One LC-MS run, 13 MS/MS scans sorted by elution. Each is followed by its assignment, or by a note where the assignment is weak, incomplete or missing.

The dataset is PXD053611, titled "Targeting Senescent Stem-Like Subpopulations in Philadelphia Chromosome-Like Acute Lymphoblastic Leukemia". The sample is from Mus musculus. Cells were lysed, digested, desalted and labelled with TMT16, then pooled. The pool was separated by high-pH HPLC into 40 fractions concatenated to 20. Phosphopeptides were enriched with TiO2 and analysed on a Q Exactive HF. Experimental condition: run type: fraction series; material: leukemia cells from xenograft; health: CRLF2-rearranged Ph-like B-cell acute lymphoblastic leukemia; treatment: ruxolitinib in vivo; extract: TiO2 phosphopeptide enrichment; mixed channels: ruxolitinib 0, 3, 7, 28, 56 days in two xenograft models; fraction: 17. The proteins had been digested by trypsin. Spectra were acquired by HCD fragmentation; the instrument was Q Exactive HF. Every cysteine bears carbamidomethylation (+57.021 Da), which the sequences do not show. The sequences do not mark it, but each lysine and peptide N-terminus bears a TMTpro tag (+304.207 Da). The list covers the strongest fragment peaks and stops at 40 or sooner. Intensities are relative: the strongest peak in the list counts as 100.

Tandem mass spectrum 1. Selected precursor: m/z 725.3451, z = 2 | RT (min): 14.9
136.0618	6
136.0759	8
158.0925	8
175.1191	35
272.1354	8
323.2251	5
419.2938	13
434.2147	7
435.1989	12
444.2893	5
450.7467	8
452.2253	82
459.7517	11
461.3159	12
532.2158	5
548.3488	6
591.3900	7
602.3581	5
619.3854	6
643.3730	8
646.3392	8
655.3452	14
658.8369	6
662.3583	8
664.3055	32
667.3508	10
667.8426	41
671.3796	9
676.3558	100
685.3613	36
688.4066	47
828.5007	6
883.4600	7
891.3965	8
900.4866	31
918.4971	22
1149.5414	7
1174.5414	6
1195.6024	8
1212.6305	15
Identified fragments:
mz,ion
175.1191,y1 +R
452.2253,y3 +YN
664.3055,y5 +PD
461.3159,b1 +R
548.3488,b2 +S
619.3854,b3 +A
158.0925,y1-NH3
272.1354,y2-NH3
434.2147,y3-H2O
435.1989,y3-NH3
891.3965,y8-H3PO4
602.3581,b3-NH3
688.4066,b4-H3PO4
900.4866,b6-H3PO4
450.7467,b6-H3PO4²⁺
591.3900,a3
676.3558,precursor-H3PO4²⁺
136.0759,imm Y
Putative IDs:
1. RSAS(+79.97)PDYNR - 0.99

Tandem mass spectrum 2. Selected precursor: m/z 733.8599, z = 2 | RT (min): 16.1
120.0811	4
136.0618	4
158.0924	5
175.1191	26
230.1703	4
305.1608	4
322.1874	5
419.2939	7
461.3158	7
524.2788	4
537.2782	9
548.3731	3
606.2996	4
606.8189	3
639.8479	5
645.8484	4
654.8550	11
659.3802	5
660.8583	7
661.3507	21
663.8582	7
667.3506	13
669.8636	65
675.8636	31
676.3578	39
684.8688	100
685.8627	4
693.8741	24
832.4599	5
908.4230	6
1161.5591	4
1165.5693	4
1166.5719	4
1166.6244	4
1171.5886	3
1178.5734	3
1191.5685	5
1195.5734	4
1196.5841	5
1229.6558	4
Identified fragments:
mz,ion
175.1191,y1 +R
322.1874,y2 +F
537.2782,y4 +SQ
461.3158,b1 +R
158.0924,y1-NH3
305.1608,y2-NH3
606.2996,y5-H3PO4
908.4230,y8-H3PO4
659.3802,b3-NH3
832.4599,b5-H3PO4
524.2788,b7-H3PO4²⁺
684.8688,precursor-H3PO4²⁺
120.0811,imm F
Putative IDs:
1. RSQSS(+79.97)SQFR - 0.90
2. RSQS(+79.97)SSQFR - 0.05
The peaks do not settle the modification site.

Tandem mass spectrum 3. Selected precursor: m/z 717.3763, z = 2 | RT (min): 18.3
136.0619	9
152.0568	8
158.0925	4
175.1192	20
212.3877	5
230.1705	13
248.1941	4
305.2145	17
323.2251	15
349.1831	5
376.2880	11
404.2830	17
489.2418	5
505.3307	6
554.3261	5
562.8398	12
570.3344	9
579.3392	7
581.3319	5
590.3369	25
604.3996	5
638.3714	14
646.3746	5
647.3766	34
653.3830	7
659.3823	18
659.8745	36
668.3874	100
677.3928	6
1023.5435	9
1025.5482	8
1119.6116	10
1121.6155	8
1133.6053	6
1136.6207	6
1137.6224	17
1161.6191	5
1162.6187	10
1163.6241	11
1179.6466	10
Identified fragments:
mz,ion
175.1192,y1 +R
349.1831,y3 +SS
404.2830,b1 +V
505.3307,b2 +T
604.3996,b3 +V
158.0925,y1-NH3
489.2418,y5-H3PO4
581.3319,b9-H3PO4²⁺
376.2880,a1
668.3874,precursor-H3PO4²⁺
305.2145,whole tag
Putative IDs:
1. VTVSRAS(+79.97)SSR - 0.75
2. VTVSRASSS(+79.97)R - 0.10
3. VTVS(+79.97)RASSSR - 0.10
The peaks do not settle the modification site.

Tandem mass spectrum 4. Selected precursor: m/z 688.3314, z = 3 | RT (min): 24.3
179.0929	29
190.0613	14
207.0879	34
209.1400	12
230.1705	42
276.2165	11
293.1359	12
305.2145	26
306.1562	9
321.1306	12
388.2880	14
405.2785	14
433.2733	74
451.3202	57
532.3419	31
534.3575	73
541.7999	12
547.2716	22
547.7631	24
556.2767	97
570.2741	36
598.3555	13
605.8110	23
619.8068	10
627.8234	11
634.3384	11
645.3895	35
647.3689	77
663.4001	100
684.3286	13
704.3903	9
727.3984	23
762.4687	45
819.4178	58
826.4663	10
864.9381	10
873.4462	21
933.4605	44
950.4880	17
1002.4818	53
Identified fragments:
mz,ion
451.3202,y1 +K
598.3555,y2 +M(+15.99)
727.3984,y3 +E
826.4663,y4 +V
433.2733,b1 +Q
532.3419,b2 +V
647.3689,b3 +D
704.3903,b4 +G
819.4178,b5 +D
933.4605,b6 +N
534.3575,y2-CH4SO
663.4001,y3-CH4SO
762.4687,y4-CH4SO
1002.4818,b7-H3PO4
570.2741,b8-H3PO4²⁺
619.8068,b9-H3PO4²⁺
684.3286,b10-H3PO4²⁺
405.2785,a1
305.2145,whole tag
Putative IDs:
1. QVDGDNS(+79.97)HVEM(+15.99)K - 0.99

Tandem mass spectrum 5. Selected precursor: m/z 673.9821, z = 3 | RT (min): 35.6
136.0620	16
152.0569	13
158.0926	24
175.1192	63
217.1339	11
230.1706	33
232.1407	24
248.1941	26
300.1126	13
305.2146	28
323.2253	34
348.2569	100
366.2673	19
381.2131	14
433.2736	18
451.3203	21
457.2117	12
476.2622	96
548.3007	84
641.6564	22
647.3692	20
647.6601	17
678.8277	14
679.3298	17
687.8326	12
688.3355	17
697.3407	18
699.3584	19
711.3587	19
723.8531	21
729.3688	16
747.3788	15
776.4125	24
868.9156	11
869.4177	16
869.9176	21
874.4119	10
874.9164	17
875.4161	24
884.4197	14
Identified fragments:
mz,ion
175.1192,y1 +R
232.1407,y2 +G
476.2622,y4 +PF
433.2736,b1 +Q
548.3007,b2 +D
647.3692,b3 +V
776.4125,b4 +E
158.0926,y1-NH3
729.3688,y7-H3PO4
687.8326,y12-H3PO4²⁺
723.8531,b10-H3PO4²⁺
305.2146,whole tag
688.3355,y12-H3PO4²⁺+i
Putative IDs:
1. QDVETCRPSS(+79.97)PFGR - 0.70
2. QDVET(+79.97)CRPSSPFGR - 0.20
3. QDVETCRPS(+79.97)SPFGR - 0.05
The peaks do not settle the modification site.

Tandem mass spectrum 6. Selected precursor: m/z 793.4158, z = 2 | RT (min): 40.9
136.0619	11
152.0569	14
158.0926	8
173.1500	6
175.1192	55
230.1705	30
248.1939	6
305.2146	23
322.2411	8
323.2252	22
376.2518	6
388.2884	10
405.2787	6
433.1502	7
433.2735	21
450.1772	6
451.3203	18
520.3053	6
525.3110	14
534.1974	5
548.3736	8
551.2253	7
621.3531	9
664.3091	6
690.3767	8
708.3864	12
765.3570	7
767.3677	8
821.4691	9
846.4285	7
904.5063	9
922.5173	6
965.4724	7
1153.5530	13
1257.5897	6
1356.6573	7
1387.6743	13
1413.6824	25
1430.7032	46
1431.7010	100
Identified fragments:
mz,ion
175.1192,y1 +R
450.1772,y3 +CD
551.2253,y4 +T
664.3091,y5 +L
765.3570,y6 +T
965.4724,y8 +SL
1153.5530,y10 +ST
433.2735,b1 +Q
520.3053,b2 +S
621.3531,b3 +T
708.3864,b4 +S
821.4691,b5 +L
922.5173,b6 +T
158.0926,y1-NH3
433.1502,y3-NH3
534.1974,y4-NH3
690.3767,b4-H2O
904.5063,b6-H2O
405.2787,a1
305.2146,whole tag
Putative IDs:
1. QSTSLTLTCDR - 0.99

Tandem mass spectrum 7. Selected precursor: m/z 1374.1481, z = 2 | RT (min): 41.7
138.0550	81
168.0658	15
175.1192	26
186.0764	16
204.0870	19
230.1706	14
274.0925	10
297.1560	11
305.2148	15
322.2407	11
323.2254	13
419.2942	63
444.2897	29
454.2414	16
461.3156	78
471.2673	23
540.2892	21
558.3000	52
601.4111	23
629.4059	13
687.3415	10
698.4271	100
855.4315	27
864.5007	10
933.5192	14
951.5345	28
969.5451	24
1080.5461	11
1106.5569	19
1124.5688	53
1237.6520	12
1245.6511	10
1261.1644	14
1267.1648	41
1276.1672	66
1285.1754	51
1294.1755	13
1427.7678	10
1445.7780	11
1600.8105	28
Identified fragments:
mz,ion
175.1192,y1 +R
471.2673,y4 +PAQ
558.3000,y5 +S
687.3415,y6 +E
855.4315,y8 +PA
1124.5688,y11 +PAT
1237.6520,y12 +L
1600.8105,y15 +PEH
461.3156,b1 +R
629.4059,b3 +PA
454.2414,y4-NH3
540.2892,y5-H2O
1106.5569,y11-H2O
698.4271,b4-H3PO4
601.4111,a3
297.1560,internal PAQ
305.2148,whole tag
Putative IDs:
1. RPAS(+79.97)PSS(+79.97)PEHLPATPAESPAQR - 0.55
2. RPAS(+79.97)PS(+79.97)SPEHLPATPAESPAQR - 0.20
3. RPAS(+79.97)PSSPEHLPAT(+79.97)PAESPAQR - 0.10
4. RPASPS(+79.97)S(+79.97)PEHLPATPAESPAQR - 0.10
The peaks do not settle the modification site.

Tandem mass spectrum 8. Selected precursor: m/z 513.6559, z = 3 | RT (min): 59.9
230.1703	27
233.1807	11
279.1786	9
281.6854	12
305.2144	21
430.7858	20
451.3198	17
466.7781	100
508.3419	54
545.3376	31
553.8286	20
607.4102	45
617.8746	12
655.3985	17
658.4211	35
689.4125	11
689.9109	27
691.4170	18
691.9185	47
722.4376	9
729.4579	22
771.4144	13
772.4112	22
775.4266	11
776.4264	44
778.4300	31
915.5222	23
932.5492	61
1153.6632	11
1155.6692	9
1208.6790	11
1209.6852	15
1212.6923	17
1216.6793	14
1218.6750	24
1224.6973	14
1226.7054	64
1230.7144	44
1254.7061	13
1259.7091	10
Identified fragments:
mz,ion
451.3198,y1 +K
508.3419,y2 +G
607.4102,y3 +V
722.4376,y4 +D
281.6854,b2²⁺ +TR
932.5492,b6
466.7781,b6²⁺
545.3376,b2-NH3
658.4211,b3-NH3
729.4579,b4-NH3
915.5222,b6-NH3
305.2144,whole tag
Putative IDs:
1. TRLAADVGK - 0.99

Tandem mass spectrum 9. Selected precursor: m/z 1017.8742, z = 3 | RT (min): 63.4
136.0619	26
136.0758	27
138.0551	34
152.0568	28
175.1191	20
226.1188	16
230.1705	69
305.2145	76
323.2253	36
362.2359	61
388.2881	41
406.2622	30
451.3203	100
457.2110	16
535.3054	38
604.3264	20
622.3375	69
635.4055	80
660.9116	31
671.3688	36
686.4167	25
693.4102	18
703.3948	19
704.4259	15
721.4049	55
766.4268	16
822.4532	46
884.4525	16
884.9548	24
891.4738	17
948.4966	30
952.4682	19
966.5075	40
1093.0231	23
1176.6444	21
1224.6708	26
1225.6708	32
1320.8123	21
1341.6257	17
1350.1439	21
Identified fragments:
mz,ion
451.3203,y1 +K
635.4055,y3 +PS
406.2622,b1 +T
535.3054,b2 +E
622.3375,b3 +S
721.4049,b4 +V
822.4532,b5 +T
966.5075,b7 +SG
1176.6444,b9 +PL
704.4259,y4-H3PO4
1320.8123,y7-H3PO4
660.9116,y7-H3PO4²⁺
604.3264,b3-H2O
703.3948,b4-H2O
891.4738,b6-H2O
948.4966,b7-H2O
693.4102,a4
305.2145,whole tag
Putative IDs:
1. TESVTSGPLSPEGSPSKS(+79.97)PSK - 0.95

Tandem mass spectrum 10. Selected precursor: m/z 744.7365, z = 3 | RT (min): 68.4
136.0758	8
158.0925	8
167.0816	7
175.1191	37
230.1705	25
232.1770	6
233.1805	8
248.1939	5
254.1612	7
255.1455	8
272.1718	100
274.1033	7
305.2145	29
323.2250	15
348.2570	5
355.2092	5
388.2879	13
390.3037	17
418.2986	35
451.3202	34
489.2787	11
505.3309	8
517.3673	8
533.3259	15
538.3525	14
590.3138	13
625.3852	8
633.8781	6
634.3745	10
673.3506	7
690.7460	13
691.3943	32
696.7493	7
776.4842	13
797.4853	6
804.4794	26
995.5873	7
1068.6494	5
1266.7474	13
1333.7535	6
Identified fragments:
mz,ion
175.1191,y1 +R
272.1718,y2 +P
418.2986,b1 +I
505.3309,b2 +S
634.3745,b3 +E
691.3943,b4 +G
804.4794,b5 +L
158.0925,y1-NH3
254.1612,y2-H2O
255.1455,y2-NH3
355.2092,y3-H3PO4
390.3037,a1
776.4842,a5
274.1033,internal SEG
305.2145,whole tag
Putative IDs:
1. ISEGLPTPTKM(+15.99)T(+79.97)PR - 0.90
2. ISEGLPT(+79.97)PTKM(+15.99)TPR - 0.05
The peaks do not settle the modification site.

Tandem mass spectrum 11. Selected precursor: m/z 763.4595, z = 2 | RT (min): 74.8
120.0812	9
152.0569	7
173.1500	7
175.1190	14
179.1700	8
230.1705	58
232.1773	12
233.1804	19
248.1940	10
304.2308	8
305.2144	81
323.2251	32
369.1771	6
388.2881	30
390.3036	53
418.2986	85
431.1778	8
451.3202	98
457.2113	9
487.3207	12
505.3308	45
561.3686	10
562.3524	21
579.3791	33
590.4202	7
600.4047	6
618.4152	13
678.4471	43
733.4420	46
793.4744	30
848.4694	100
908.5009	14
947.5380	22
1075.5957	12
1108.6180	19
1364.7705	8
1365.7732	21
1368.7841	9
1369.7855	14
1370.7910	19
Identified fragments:
mz,ion
451.3202,y1 +K
579.3791,y2 +Q
678.4471,y3 +V
793.4744,y4 +D
908.5009,y5 +D
1108.6180,y7 +SL
418.2986,b1 +L
505.3308,b2 +S
618.4152,b3 +L
733.4420,b4 +D
848.4694,b5 +D
947.5380,b6 +V
1075.5957,b7 +Q
561.3686,y2-H2O
562.3524,y2-NH3
487.3207,b2-H2O
600.4047,b3-H2O
390.3036,a1
590.4202,a3
431.1778,internal SLDD
305.2144,whole tag
Putative IDs:
1. LSLDDVQK - 0.99

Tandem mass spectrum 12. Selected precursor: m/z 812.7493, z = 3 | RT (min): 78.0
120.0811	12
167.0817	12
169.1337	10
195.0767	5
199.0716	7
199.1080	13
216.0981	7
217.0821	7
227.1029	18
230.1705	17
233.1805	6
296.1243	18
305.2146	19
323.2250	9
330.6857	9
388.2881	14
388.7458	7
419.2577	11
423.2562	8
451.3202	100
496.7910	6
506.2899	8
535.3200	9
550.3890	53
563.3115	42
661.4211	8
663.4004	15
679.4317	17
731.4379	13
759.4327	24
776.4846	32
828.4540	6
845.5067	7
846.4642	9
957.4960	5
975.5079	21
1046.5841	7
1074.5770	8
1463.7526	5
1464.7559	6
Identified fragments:
mz,ion
451.3202,y1 +K
550.3890,y2 +V
679.4317,y3 +E
776.4846,y4 +P
388.7458,y4²⁺
419.2577,b1 +N
506.2899,b2 +S
563.3115,b3 +G
759.4327,b5 +PV
846.4642,b6 +S
975.5079,b7 +E
1074.5770,b8 +V
661.4211,y3-H2O
845.5067,y5-H3PO4
423.2562,y5-H3PO4²⁺
496.7910,y6-H3PO4²⁺
828.4540,b6-H2O
957.4960,b7-H2O
535.3200,a3
731.4379,a5
1046.5841,a8
199.0716,internal SE-H2O
199.1080,internal PE-CO
216.0981,internal NT
217.0821,internal SE
227.1029,internal PE
120.0811,imm F
305.2146,whole tag
Putative IDs:
1. NSGPVSEVNTGFS(+79.97)PEVK - 0.99

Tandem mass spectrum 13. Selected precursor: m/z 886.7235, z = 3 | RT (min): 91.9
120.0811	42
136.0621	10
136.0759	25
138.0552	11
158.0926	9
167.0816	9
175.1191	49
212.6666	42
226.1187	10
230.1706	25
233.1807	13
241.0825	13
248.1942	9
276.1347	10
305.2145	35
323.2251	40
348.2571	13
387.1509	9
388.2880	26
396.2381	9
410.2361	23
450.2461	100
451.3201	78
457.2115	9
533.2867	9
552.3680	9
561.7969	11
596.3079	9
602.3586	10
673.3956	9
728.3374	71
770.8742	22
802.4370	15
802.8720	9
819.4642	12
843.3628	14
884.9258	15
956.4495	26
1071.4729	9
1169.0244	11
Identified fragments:
mz,ion
175.1191,y1 +R
450.2461,y3 +FQ
728.3374,y5 +YD
843.3628,y6 +D
956.4495,y7 +L
1071.4729,y8 +D
819.4642,b5
410.2361,b5²⁺
158.0926,y1-NH3
602.3586,b3-NH3
673.3956,b4-NH3
802.4370,b5-NH3
802.8720,b12-H3PO4²⁺
276.1347,internal FQ
120.0811,imm F
136.0759,imm Y
305.2145,whole tag
Putative IDs:
1. RSAAEM(+15.99)YGSS(+79.97)FDLDYDFQR - 0.45
2. RSAAEM(+15.99)YGS(+79.97)SFDLDYDFQR - 0.40
3. another sequence or form - 0.15
The peaks do not settle the modification site.